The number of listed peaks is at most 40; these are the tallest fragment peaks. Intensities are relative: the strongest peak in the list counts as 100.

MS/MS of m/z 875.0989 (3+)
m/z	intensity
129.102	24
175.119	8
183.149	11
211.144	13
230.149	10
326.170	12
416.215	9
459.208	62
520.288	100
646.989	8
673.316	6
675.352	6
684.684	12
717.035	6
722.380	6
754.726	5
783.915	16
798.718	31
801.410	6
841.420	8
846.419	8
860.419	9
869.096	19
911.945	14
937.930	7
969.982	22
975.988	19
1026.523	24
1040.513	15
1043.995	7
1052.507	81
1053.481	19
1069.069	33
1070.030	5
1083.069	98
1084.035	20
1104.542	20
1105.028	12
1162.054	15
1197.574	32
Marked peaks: 175.12 y1 +R | 520.29 y4 +PTF | 846.42 y15 2+ | 911.95 y16 2+ +M | 975.99 y17 2+ +K | 1040.51 y18 2+ +E | 1104.54 y19 2+ +Q | 1162.05 y20 2+ +D | 1197.57 y21 2+ +A | 798.72 y21 3+ | 841.42 y22 3+ +K | 230.15 b2 +TK | 416.22 b4 +AD | 673.32 b6 +QE | 801.41 b7 +K | 1052.51 b19 2+ | 1044.00 b19-NH3 2+ | 869.10 precursor-H2O 3+ | 459.21 internal LSEE
First choice: TKADQEKMSNALGRLSEEDPTFR (strong)
Modifications: none | Molecular formula: C109H179N33O40S | Precursor error: +1.6 ppm | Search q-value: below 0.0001 | Observed mass: 2622.275 Da | Order taken from the database: S9-D19, P20-F22

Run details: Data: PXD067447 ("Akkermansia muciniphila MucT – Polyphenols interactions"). Species of origin: Akkermansia muciniphila ATCC BAA-835. Conditions of this sample: strain: MucT (ATCC BAA-835); material: cells; medium: basal medium; treatment: vehicle control; time: 12 h. The peptides result from digestion with trypsin. MS2 spectra: HCD, acquired on Orbitrap Exploris 480.